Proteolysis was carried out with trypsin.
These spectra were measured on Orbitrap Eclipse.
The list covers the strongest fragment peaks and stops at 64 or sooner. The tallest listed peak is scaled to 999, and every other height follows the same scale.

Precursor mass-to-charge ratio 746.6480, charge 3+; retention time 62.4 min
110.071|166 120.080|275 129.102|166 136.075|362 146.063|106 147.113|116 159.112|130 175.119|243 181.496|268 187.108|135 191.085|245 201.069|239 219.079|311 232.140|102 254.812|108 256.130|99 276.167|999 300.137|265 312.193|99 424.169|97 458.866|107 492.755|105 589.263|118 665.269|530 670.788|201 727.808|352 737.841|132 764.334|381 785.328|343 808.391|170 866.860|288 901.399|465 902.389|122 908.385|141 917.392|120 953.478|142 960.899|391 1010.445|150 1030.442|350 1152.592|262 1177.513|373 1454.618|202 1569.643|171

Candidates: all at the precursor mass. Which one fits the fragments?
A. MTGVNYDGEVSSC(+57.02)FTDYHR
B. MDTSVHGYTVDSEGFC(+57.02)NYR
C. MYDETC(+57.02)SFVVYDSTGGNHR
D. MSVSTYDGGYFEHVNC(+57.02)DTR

MSVSTYDGGYFEHVNC(+57.02)DTR, option D. b and y ions that find a matching peak: 1 for A, 2 for B, 1 for C and 18 for D.

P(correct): 99%
Ions assigned: 110.071 -> H immonium, 120.080 -> F immonium, 136.075 -> Y immonium, 159.112 -> SV-CO internal, 175.119 -> y1+, 187.108 -> SV internal, 191.085 -> a2+, 201.069 -> b2-H2O+, 219.079 -> b2+, 276.167 -> y2+, 300.137 -> b3-H2O+, 589.263 -> y9++, 665.269 -> y5+, 670.788 -> y10++, 727.808 -> y12++, 764.334 -> y6+, 785.328 -> y13++, 866.860 -> y14++, 901.399 -> y7+, 908.385 -> y15-H2O++, 917.392 -> y15++, 960.899 -> y16++, 1010.445 -> y17++, 1030.442 -> y8+, 1177.513 -> y9+, 1454.618 -> y12+, 1569.643 -> y13+